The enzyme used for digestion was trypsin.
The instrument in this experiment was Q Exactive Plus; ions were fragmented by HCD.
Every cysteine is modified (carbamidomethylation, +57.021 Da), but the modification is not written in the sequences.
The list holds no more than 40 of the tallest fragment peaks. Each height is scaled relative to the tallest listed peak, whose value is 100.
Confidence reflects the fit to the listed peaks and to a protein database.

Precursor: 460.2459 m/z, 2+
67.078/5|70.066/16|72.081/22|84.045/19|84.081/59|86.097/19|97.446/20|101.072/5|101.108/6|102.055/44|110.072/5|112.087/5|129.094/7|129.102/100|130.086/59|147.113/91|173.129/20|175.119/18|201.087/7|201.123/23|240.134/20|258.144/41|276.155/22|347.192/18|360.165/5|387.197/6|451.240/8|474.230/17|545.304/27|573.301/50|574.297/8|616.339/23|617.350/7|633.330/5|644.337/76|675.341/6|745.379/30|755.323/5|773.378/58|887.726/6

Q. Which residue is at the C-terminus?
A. K, that is, lysine.

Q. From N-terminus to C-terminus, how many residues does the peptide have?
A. 8 amino acid residues.

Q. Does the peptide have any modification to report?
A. No reportable modification.

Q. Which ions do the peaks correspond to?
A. 147.113 = y1 +K | 276.155 = y2 +E | 347.192 = y3 +A | 387.197 = b3 +RTE | 474.230 = b4 +S | 573.301 = b5 +V | 644.337 = b6 +A | 773.378 = b7 +E | 129.102 = y1-18 | 130.086 = y1-17 | 258.144 = y2-18 | 545.304 = a5 | 616.339 = a6 | 745.379 = a7 | 451.240 = precursor-18^2 | 201.087 = internal AE | 72.081 = immonium V | 84.045 = immonium E-18 | 84.081 = immonium K-17 | 101.108 = immonium K | 102.055 = immonium E | 112.087 = immonium R-17

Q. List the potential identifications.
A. RTESVAEK (prob. 99%)

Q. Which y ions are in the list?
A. y1, y2 and y3.